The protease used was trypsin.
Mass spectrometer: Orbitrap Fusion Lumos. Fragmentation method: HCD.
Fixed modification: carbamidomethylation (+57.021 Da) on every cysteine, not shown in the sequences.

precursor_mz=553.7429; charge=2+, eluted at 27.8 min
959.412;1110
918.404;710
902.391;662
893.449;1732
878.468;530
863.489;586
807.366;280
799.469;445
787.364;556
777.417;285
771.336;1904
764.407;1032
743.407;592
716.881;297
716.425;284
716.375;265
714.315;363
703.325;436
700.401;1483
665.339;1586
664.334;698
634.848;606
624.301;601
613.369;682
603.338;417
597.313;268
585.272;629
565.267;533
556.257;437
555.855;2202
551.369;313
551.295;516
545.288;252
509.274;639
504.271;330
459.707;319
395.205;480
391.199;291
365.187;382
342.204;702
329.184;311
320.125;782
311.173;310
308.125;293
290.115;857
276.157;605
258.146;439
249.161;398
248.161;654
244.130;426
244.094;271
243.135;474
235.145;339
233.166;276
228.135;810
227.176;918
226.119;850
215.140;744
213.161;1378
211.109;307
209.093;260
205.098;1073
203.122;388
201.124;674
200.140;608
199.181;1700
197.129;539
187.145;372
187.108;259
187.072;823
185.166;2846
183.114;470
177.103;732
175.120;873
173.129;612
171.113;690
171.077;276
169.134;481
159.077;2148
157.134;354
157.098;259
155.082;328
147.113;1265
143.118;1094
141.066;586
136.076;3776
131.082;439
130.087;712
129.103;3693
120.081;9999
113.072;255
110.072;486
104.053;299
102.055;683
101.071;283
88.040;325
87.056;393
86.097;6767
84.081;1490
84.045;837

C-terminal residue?
K, lysine.

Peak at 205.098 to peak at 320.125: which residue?
Taking the difference yields 115.027, in agreement with aspartate (D), residue mass 115.027.

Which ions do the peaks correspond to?
84.081: Imm-K-NH3, 88.040: Imm-D, 120.081: Imm-F, 129.103: y1-H2O, 130.087: y1-NH3, 136.076: Imm-Y, 147.113: y1, 177.103: a2, 205.098: b2, 248.161: y2, 320.125: b3, 509.274: y5, 624.301: y6, 787.364: y7, 902.391: y8, 959.412: y9

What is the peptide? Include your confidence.
  FGDYDGGFTK	99%
Likely co-fragmented peptide: VLEVNGVGYR, charge 2, m/z 553.30; its peaks: 175.120: y1, 213.161: b2, 342.204: b3, 395.205: y3, 551.295: y5, 665.339: y6, 764.407: y7, 893.449: y8